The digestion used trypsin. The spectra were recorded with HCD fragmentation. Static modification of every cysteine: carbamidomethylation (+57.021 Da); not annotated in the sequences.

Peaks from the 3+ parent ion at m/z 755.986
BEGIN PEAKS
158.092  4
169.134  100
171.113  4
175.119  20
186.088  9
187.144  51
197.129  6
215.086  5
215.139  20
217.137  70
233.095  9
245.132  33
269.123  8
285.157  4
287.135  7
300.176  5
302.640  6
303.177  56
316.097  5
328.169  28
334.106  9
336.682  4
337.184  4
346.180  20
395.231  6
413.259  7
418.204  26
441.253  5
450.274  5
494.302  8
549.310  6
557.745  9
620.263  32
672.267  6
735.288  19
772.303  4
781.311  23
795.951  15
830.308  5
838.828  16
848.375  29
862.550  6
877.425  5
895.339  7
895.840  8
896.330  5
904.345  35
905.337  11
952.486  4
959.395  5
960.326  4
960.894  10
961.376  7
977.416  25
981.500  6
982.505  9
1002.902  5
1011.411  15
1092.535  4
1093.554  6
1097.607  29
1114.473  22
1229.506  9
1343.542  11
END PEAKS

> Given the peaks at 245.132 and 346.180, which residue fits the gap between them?
Gap 101.048: threonine (T), residue mass 101.048.

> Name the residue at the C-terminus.
Arginine, R.

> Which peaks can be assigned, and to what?
175.119,y(1) +R
303.177,y(3) +GA
418.204,y(4) +D
620.263,y(6) +SD
735.288,y(7) +D
848.375,y(8) +L
977.416,y(9) +E
1114.473,y(10) +H
557.745,y(10)^2
1229.506,y(11) +D
1343.542,y(12) +N
781.311,y(14)^2 +SM
838.828,y(15)^2 +D
904.345,y(16)^2 +M
960.894,y(17)^2 +I
1011.411,y(18)^2 +T
245.132,b(2) +LM
346.180,b(3) +T
158.092,y(1)-NH3
772.303,y(14)-H2O^2
830.308,y(15)-NH3^2
895.339,y(16)-H2O^2
895.840,y(16)-NH3^2
1002.902,y(18)-NH3^2
328.169,b(3)-H2O
441.253,b(4)-H2O
217.137,a(2)
187.144,internal-TI-CO
197.129,internal-TI-H2O
215.086,internal-MT-H2O
215.139,internal-TI
233.095,internal-MT
316.097,internal-MDS-H2O
334.106,internal-MDS

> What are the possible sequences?
1. LMTIMDSMNDHELDSDDGAR	99%

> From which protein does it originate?
Signal recognition particle 54 kDa protein (EmuJ_000163100, A0A087W017), residues 373 to 392.

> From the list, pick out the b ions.
b2 and b3.